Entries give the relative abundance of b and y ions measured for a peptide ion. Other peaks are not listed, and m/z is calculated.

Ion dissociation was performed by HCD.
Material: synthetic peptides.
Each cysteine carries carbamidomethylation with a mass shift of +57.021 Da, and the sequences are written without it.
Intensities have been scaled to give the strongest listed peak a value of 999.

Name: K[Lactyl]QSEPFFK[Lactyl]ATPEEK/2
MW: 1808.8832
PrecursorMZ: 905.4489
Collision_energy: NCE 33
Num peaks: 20
147.113 144 y1
276.155 176 y2
329.182 732 b2
405.198 36 y3
416.214 338 b3
502.251 999 y4
545.257 146 b4
603.298 389 y5
604.303 63 b9^2
633.324 61 y10^2
674.336 255 y6
789.378 37 b6
874.452 226 y7
936.446 51 b7
1021.520 188 y8
1168.589 75 y9
1265.641 871 y10
1394.684 100 y11
1481.716 369 y12
1609.774 30 y13

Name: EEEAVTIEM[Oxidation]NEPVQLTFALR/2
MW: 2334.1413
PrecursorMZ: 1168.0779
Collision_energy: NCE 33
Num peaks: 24
175.119 149 y1
259.092 158 b2
288.203 96 y2
359.240 143 y3
388.135 198 b3
459.172 218 b4
506.309 138 y4
558.241 100 b5
607.356 259 y5
659.288 68 b6
720.440 166 y6
772.372 15 b7
848.499 200 y7
901.415 22 b8
947.567 32 y8
1044.620 999 y9
1173.663 187 y10
1287.706 277 y11
1291.536 16 b11
1434.741 135 y12
1563.784 240 y13
1676.868 85 y14
1777.915 139 y15
1876.984 15 y16

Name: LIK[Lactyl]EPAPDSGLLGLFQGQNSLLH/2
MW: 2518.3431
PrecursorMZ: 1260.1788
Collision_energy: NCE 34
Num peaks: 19
156.077 522 y1
227.175 117 b2
269.161 269 y2
382.245 86 y3
427.292 999 b3
469.277 97 y4
556.334 291 b4
583.320 201 y5
768.400 377 y7
896.458 118 y8
982.515 89 y19^2
1043.527 449 y9
1156.611 175 y10
1213.632 599 y11
1326.716 295 y12
1496.822 93 y14
1583.854 84 y15
1795.934 313 y17
1964.024 145 y19

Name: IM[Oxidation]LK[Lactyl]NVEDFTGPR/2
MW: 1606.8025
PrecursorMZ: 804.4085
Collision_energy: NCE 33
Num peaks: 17
175.119 276 y1
261.127 569 b2
272.172 83 y2
329.193 96 y3
374.211 143 b3
430.241 75 y4
574.327 42 b4
577.309 292 y5
674.349 54 y11^2
688.370 40 b5
692.336 188 y6
821.379 503 y7
920.447 299 y8
1034.490 999 y9
1234.606 588 y10
1279.624 66 b10
1347.690 853 y11

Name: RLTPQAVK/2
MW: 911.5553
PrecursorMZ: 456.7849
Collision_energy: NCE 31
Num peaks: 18
147.113 912 y1
234.650 31 b4^2
246.181 279 y2
270.192 33 b2
298.679 400 b5^2
317.218 102 y3
322.192 38 y6^2
334.198 238 b6^2
371.240 180 b3
383.732 17 b7^2
445.277 16 y4
468.293 13 b4
542.330 64 y5
596.352 429 b5
643.377 18 y6
667.389 999 b6
756.461 18 y7
766.457 491 b7

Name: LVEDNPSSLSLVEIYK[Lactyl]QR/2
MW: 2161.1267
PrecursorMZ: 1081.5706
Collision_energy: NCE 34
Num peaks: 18
175.119 404 y1
213.160 345 b2
303.178 166 y2
342.202 101 b3
457.229 122 b4
503.294 243 y3
571.272 69 b5
666.357 496 y4
779.441 419 y5
908.484 646 y6
1007.552 580 y7
1120.636 422 y8
1207.668 999 y9
1320.752 457 y10
1407.784 321 y11
1494.816 233 y12
1591.869 854 y13
1820.939 66 y15

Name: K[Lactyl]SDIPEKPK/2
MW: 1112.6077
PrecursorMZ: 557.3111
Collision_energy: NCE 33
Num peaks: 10
147.113 703 y1
244.166 732 y2
288.155 353 b2
372.261 160 y3
403.182 996 b3
516.266 154 b4
598.356 999 y5
711.440 174 y6
826.467 467 y7
913.499 434 y8

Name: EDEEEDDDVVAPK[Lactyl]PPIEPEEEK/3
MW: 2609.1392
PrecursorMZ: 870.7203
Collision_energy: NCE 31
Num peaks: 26
147.113 101 y1
245.077 118 b2
276.155 89 y2
374.119 76 b3
485.740 41 y8^2
534.266 259 y9^2
631.293 230 y5
632.205 9 b5
634.324 83 y10^2
682.851 279 y11^2
718.369 34 y12^2
760.336 81 y6
862.258 18 b7
869.370 11 b15^2
925.913 23 b16^2
932.465 23 y16^2
970.473 110 y8
977.285 215 b8
1067.526 999 y9
1076.354 142 b9
1175.422 15 b10
1241.056 10 y21^2
1246.459 29 b11
1267.642 6 y10
1364.694 101 y11
1543.628 11 b13